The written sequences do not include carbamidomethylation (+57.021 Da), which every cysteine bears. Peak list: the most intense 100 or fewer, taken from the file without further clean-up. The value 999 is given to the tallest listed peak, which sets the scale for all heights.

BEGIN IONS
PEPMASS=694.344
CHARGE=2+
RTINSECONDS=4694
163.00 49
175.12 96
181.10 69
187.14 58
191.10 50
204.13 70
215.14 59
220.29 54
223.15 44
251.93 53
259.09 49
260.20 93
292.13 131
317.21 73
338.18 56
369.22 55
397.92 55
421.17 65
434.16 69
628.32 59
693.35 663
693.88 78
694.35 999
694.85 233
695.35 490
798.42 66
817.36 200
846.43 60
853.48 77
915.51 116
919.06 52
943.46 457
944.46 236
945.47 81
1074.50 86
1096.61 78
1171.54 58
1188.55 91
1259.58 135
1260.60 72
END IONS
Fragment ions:
| m/z | ion |
|---|---|
| 175.12 | y1+ |
| 943.46 | y7+ |
| 944.46 | y7+ M+1 |
| 945.47 | y7+ M+2 |
| 1074.50 | y8+ |
| 1188.55 | y9+ |
| 1259.58 | y10+ |
Ranking:
1. KANMPWENIER	0.99
Modifications: none
Theoretical neutral mass: 1386.6714 Da
Matched intensity: 21%
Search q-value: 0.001
Organism: Aquifex aeolicus
Measured neutral mass: 1386.673 Da

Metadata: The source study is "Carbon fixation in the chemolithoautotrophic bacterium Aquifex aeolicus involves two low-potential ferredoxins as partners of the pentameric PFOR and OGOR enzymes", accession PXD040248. Species of origin: Aquifex aeolicus. Sample details: strain: VF5; material: cells; medium: SME mineral medium with thiosulfate under H2/CO2; time: late exponential phase; extract: total protein extract (5% SDS), S-Trap digestion. Digestion enzyme: trypsin. Fragment spectra were generated by HCD and measured on Q Exactive.